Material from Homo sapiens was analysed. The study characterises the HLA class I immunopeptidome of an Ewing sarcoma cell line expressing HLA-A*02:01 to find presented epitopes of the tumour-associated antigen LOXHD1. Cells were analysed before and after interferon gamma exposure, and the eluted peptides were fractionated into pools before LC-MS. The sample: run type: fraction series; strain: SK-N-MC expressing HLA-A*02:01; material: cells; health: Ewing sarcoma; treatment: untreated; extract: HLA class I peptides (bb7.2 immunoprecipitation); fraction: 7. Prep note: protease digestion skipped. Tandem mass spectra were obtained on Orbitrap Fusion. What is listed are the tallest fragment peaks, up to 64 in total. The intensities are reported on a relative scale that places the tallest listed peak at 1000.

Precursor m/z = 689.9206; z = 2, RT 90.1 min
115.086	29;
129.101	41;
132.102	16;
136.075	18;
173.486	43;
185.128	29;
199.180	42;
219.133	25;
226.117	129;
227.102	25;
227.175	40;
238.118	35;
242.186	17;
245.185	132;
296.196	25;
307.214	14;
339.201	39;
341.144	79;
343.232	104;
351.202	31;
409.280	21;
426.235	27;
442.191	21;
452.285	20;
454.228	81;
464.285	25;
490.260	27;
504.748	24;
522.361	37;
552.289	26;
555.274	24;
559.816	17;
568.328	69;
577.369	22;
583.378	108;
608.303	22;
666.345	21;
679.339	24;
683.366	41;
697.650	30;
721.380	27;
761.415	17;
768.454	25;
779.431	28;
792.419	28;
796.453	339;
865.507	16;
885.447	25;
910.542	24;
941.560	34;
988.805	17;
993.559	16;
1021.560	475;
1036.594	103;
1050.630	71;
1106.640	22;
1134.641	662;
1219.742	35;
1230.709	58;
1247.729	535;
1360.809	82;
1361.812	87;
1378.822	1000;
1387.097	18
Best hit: KITPENLPQILL
Confidence: 0.99
Modifications: none
Elemental formula: C64H111N15O18
Mass error: +2.5 ppm
Explained intensity: 78%
Bonds covered: 7 of 11
From protein: Matrin-3 (MATR3, P43243)
Organism: Homo sapiens
Neutral mass: 1377.827 Da
Order not shown by the fragments: K1-I2, P4-N6, P8-Q9
Fragment ions:
132.102  y1
226.117  internal-PQ
227.102  internal-PE
227.175  y2-18
242.186  b2
245.185  y2
339.201  internal-LPQ
341.144  internal-PEN
343.232  b3
442.191  internal-TPEN
452.285  internal-LPQI
454.228  internal-PENL
583.378  y5
666.345  b6-17
679.339  internal-PENLPQ
683.366  b6
768.454  a7
779.431  b7-17
796.453  b7
1021.560  b9
1036.594  y9
1134.641  b10
1219.742  a11
1230.709  b11-17
1247.729  b11
1378.822  precursor